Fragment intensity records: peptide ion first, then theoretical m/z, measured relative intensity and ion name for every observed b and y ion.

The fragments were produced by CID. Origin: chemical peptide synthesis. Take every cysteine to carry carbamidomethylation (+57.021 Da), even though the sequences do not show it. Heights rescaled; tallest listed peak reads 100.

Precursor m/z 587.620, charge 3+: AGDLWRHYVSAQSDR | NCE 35
[663.306,100] (y6) | [500.243,57] (b8(2+)) | [762.374,44] (y7) | [702.842,44] (y11(2+)) | [549.778,41] (b9(2+))
[793.871,32] (b14(2+)) | [836.416,26] (b7) | [576.274,16] (y5) | [418.712,16] (b7(2+)) | [505.237,15] (y4)
[816.898,14] (y13(2+)) | [759.384,13] (y12(2+)) | [628.812,11] (b11(2+)) | [609.802,10] (y10(2+)) | [593.294,10] (b10(2+))
[925.437,10] (y8) | [692.841,9] (b12(2+)) | [845.408,7] (y14(2+)) | [377.178,6] (y3) | [699.357,6] (b6)
[244.093,6] (b3) | [531.752,4] (y9(2+)) | [463.222,4] (y8(2+)) | [999.480,4] (b8) | [175.119,4] (y1)
[736.357,2] (b13(2+)) | [543.256,2] (b5) | [1098.548,2] (b9) | [357.177,2] (b4) | [381.691,1] (y7(2+))
[350.182,1] (b6(2+)) | [1062.496,1] (y9) | [332.156,1] (y6(2+)) | [290.146,1] (y2) | [288.640,1] (y5(2+))
[1256.617,1] (b11) | [253.122,1] (y4(2+)) | [1185.580,1] (b10) | [189.093,1] (y3(2+)) | [1517.761,1] (y12)

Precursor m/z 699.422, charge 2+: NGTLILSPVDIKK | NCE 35
[899.556,100] (y8) | [786.472,95] (y7) | [1012.640,53] (y9) | [1125.724,22] (y10) | [499.287,14] (b5)
[612.372,13] (b6) | [613.890,11] (y11(2+)) | [563.366,11] (y10(2+)) | [1123.636,9] (b11) | [388.292,9] (y3)
[386.203,9] (b4) | [642.400,8] (y12(2+)) | [503.319,8] (y4) | [273.119,7] (b3) | [275.208,6] (y2)
[1251.731,6] (b12) | [1010.552,5] (b10) | [602.387,4] (y5) | [350.224,3] (y6(2+)) | [895.525,3] (b9)
[626.369,3] (b12(2+)) | [1226.772,1] (y11) | [796.456,1] (b8)

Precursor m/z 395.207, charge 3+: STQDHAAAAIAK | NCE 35
[498.267,100] (y10(2+)) | [434.238,18] (y9(2+)) | [189.087,14] (b2) | [544.345,13] (y6) | [473.308,10] (y5)
[376.724,8] (y8(2+)) | [548.791,8] (y11(2+)) | [308.195,5] (y7(2+)) | [615.382,5] (y7) | [402.271,3] (y4)
[331.234,2] (y3) | [519.254,2] (b11(2+)) | [147.113,2] (y1) | [218.150,1] (y2) | [356.156,1] (b7(2+))
[320.638,1] (b6(2+)) | [285.119,1] (b5(2+)) | [237.158,1] (y5(2+)) | [483.736,1] (b10(2+)) | [317.146,1] (b3)
[569.231,1] (b5) | [427.194,1] (b9(2+)) | [272.676,1] (y6(2+)) | [201.639,1] (y4(2+)) | [432.173,1] (b4)
[752.441,1] (y8) | [711.306,1] (b7) | [853.380,1] (b9) | [640.269,1] (b6) | [782.343,1] (b8)
[166.121,1] (y3(2+)) | [867.468,1] (y9) | [966.464,1] (b10)

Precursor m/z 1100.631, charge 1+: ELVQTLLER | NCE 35
[971.588,100] (y8) | [631.377,15] (y5) | [530.330,13] (y4) | [684.393,9] (b6) | [858.504,8] (y7)
[571.309,8] (b5) | [797.477,7] (b7) | [759.436,6] (y6) | [417.246,4] (y3) | [470.261,4] (b4)
[926.519,3] (b8) | [342.202,2] (b3)

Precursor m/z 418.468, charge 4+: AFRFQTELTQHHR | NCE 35
[484.920,100] (y11(3+)) | [511.262,71] (y8(2+)) | [533.943,65] (y12(3+)) | [396.217,47] (y6(2+)) | [460.738,30] (y7(2+))
[325.674,16] (b5(2+)) | [339.675,11] (y5(2+)) | [341.177,9] (y8(3+)) | [219.113,8] (b2) | [312.178,8] (y2)
[376.198,7] (b6(2+)) | [522.282,7] (b4) | [440.719,6] (b7(2+)) | [375.214,6] (b3) | [650.341,6] (b5)
[175.119,5] (y1) | [449.237,4] (y3) | [648.826,4] (y10(2+)) | [432.886,3] (y10(3+)) | [499.585,3] (b12(3+))
[225.122,2] (y3(2+)) | [188.111,2] (b3(2+)) | [575.292,2] (y9(2+)) | [497.261,2] (b8(2+)) | [577.295,1] (y4)
[751.389,1] (b6) | [289.151,1] (y4(2+)) | [678.343,1] (y5) | [261.645,1] (b4(2+)) | [156.593,1] (y2(2+))
[547.785,1] (b9(2+)) | [680.344,1] (b11(2+)) | [264.481,1] (y6(3+)) | [791.427,1] (y6) | [880.431,1] (b7)
[453.898,1] (b11(3+)) | [993.515,1] (b8) | [193.103,1] (y4(3+)) | [150.417,1] (y3(3+)) | [611.814,1] (b10(2+))
[748.873,1] (b12(2+))

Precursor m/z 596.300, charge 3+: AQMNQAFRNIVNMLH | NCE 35
[794.398,100] (y13(2+)) | [613.313,20] (y5) | [728.878,19] (y12(2+)) | [514.244,7] (y4) | [572.308,7] (y9(2+))
[531.251,6] (b9(2+)) | [498.774,4] (y8(2+)) | [587.793,4] (b10(2+)) | [607.827,4] (y10(2+)) | [200.103,4] (b2)
[637.327,4] (b11(2+)) | [671.856,3] (y11(2+)) | [759.869,2] (b13(2+)) | [840.440,2] (y7) | [694.349,2] (b12(2+))
[816.411,2] (b14(2+)) | [474.229,1] (b8(2+)) | [726.397,1] (y6) | [331.143,1] (b3) | [644.282,1] (b6)
[400.201,1] (y3) | [791.350,1] (b7) | [269.161,1] (y2) | [445.186,1] (b4) | [1061.495,1] (b9)
[858.427,1] (y14(2+)) | [947.452,1] (b8) | [307.160,1] (y5(2+)) | [1174.579,1] (b10) | [996.541,1] (y8)
[1214.646,1] (y10) | [1143.609,1] (y9) | [1273.647,1] (b11) | [1518.730,1] (b13)